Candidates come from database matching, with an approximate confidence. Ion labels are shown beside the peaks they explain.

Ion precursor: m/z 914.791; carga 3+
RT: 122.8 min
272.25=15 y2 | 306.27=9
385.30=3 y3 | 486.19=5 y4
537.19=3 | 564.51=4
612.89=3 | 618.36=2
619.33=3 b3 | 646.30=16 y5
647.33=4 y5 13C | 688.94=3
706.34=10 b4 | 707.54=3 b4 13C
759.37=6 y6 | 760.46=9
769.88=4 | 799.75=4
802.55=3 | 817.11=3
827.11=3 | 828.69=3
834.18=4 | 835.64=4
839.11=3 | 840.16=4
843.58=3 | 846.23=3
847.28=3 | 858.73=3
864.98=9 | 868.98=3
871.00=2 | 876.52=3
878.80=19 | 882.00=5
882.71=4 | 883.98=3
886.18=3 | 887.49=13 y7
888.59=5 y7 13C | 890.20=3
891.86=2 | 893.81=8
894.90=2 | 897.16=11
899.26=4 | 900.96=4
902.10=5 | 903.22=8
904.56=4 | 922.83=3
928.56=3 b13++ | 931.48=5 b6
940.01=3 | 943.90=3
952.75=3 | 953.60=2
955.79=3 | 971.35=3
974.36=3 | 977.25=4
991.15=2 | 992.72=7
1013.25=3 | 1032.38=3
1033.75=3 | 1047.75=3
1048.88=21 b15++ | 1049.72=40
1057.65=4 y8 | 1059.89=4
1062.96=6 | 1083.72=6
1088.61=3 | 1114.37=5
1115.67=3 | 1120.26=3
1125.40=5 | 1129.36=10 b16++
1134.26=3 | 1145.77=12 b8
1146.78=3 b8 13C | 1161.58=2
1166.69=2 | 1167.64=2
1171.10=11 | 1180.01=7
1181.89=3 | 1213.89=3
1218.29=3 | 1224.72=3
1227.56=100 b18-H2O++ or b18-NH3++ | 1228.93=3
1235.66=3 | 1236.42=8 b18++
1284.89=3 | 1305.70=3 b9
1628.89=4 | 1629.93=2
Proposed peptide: [TMT6plex]-LEFSPQTLC[Carbamidomethyl]C[Carbamidomethyl]YGK[Acetyl]QLC[Carbamidomethyl]TIPR - 99%
Modifications: a TMT 6/10/11-plex tag on the N-terminus, carbamidomethylation on C9, carbamidomethylation on C10, acetylation on K13 and carbamidomethylation on C16; Calculated mass: 2741.3542 Da; Intensity explained: 41%; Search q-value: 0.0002; Source protein: Histone acetyltransferase p300 (EP300, Q09472); Location: 1168-1187; Taxon: Homo sapiens; Precursor neutral mass: 2741.351 Da

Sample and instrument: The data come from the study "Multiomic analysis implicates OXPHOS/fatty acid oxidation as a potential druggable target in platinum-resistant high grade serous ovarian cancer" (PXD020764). The sample derives from Homo sapiens. Conditions of this sample: material: cells; health: high grade serous ovarian cancer; extract: acetyl-lysine peptide enrichment (acetylome); multiplexed conditions: cell line pairs (platinum-sensitive and resistant), carboplatin 8 h, 24 h or vehicle, plus bridge channel. Proteolysis: trypsin. Fragmentation by CID; spectra measured on Orbitrap Fusion. The fragment scans are low resolution (about ±0.5 m/z).